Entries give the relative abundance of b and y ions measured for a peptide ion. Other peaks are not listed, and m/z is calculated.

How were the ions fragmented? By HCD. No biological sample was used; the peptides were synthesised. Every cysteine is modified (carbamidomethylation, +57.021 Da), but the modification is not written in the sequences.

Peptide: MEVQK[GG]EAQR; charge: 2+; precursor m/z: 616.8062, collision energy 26
175.119 110 y(1)
261.090 879 b(2)
303.178 130 y(2)
360.159 220 b(3)
374.215 300 y(3)
437.230 130 y(6)++
486.765 999 y(7)++
503.257 400 y(4)
551.286 180 y(8)++
745.395 689 y(5)
873.454 699 y(6)
972.522 619 y(7)
1101.565 180 y(8)

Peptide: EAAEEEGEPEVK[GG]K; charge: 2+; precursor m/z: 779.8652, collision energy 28
147.113 90 y(1)
201.087 250 b(2)
272.124 120 b(3)
389.251 220 y(2)
401.167 120 b(4)
488.319 100 y(3)
530.209 100 b(5)
579.786 20 y(9)++
617.362 20 y(4)
644.307 60 y(10)++
659.252 80 b(6)
679.825 190 y(11)++
714.414 999 y(5)
716.273 70 b(7)
843.457 100 y(6)
845.316 150 b(8)
900.479 569 y(7)
1029.521 400 y(8)
1071.411 20 b(10)
1158.564 360 y(9)
1170.480 30 b(11)
1287.606 130 y(10)
1358.643 60 y(11)
1412.618 40 b(12)

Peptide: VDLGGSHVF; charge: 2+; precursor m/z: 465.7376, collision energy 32
166.086 130 y(1)
215.103 859 b(2)
265.155 40 y(2)
328.187 20 b(3)
333.664 10 b(7)++
358.690 40 y(7)++
402.214 260 y(3)
489.246 70 y(4)
546.267 180 y(5)
603.289 999 y(6)
666.321 330 b(7)
716.373 679 y(7)
831.400 609 y(8)

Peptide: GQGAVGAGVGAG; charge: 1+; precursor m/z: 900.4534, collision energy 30
186.087 130 b(2)
204.098 230 y(3)
243.109 350 b(3)
314.146 589 b(4)
360.188 180 y(5)
413.214 999 b(5)
470.236 549 b(6)
488.246 589 y(7)
541.273 539 b(7)
587.315 180 y(8)
598.294 849 b(8)
697.363 569 b(9)
825.421 240 b(11)

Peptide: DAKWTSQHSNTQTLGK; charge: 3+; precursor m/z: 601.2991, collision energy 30
147.113 220 y(1)
187.071 130 b(2)
204.134 410 y(2)
315.166 110 b(3)
317.218 130 y(3)
418.266 100 y(4)
477.725 120 b(8)++
493.257 230 y(9)++
501.246 130 b(4)
521.241 90 b(9)++
546.325 40 y(5)
557.286 150 y(10)++
578.263 30 b(10)++
602.293 60 b(5)
628.786 40 b(11)++
647.372 70 y(6)
651.326 500 y(12)++
689.325 40 b(6)
692.816 80 b(12)++
743.339 90 b(13)++
744.365 999 y(13)++
761.415 130 y(7)
799.882 70 b(14)++
808.413 140 y(14)++
817.384 80 b(7)
828.392 20 b(15)++
848.447 310 y(8)
985.506 80 y(9)

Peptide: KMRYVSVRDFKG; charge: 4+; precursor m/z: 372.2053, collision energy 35
204.134 214 y(2)
351.203 167 y(3)
361.203 24 y(6)++
379.206 95 b(9)+++
404.719 143 y(7)++
409.560 71 y(10)+++
428.229 143 b(10)+++
432.742 24 b(7)++
453.240 999 y(11)+++
454.253 95 y(8)++
466.230 24 y(4)
568.306 95 b(9)++
579.307 48 b(4)
622.331 71 y(5)
641.840 119 b(10)++
721.399 24 y(6)
808.431 48 y(7)

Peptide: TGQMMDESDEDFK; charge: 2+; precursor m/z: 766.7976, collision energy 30
147.113 120 y(1)
159.076 230 b(2)
287.135 999 b(3)
294.181 370 y(2)
409.208 160 y(3)
418.175 260 b(4)
538.251 170 y(4)
549.216 80 b(5)
623.734 20 y(10)++
653.278 130 y(5)
664.243 40 b(6)
687.763 30 y(11)++
740.310 370 y(6)
793.286 20 b(7)
869.352 320 y(7)
984.379 859 y(8)
1115.420 969 y(9)
1239.414 20 b(11)
1246.460 709 y(10)
1431.540 20 y(12)